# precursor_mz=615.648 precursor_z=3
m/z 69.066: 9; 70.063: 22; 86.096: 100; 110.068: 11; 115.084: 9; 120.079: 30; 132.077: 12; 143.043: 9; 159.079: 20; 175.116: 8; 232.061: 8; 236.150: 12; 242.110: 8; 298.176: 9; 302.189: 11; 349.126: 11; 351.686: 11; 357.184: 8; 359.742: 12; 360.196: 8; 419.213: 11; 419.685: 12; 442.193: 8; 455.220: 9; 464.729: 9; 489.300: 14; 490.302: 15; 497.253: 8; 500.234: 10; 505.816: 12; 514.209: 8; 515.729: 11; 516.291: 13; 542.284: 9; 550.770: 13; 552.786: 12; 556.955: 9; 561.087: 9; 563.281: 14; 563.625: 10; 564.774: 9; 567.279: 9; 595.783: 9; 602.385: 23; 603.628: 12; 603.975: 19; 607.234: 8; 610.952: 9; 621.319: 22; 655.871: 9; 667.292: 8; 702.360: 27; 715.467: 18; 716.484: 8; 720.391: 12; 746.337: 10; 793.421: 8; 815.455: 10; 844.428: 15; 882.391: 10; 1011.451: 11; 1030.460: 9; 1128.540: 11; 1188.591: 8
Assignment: GTTDC[Carbamidomethyl]LGHVALVTELMK
Match confidence: likely, 65%
Alternative assignments: HETADINTFLWGVANR via the M+1 peak - unlikely, 20%
Peaks accounted for under the best match: 86.096 immonium L/I; 621.319 y5; 159.079 b2; 563.281 b11++; 720.391 y6; 110.068 immonium H; 815.455 y7-H2O; 655.871 y12++; 793.421 y14++; 242.110 b3-H2O

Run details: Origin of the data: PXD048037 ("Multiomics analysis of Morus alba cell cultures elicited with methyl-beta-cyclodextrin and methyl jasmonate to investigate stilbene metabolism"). The origin of the sample is Morus alba. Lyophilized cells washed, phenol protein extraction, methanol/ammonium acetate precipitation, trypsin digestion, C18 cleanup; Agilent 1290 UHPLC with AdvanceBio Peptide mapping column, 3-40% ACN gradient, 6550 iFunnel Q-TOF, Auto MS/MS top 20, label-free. Conditions of this sample: material: suspension culture cells; extract: total protein, phenol extraction, tryptic digest; treatment: control (unelicited); time: 72 h. Enzymatic digestion was performed using trypsin. Instrument: 6550 iFunnel Q-TOF LC/MS, CID.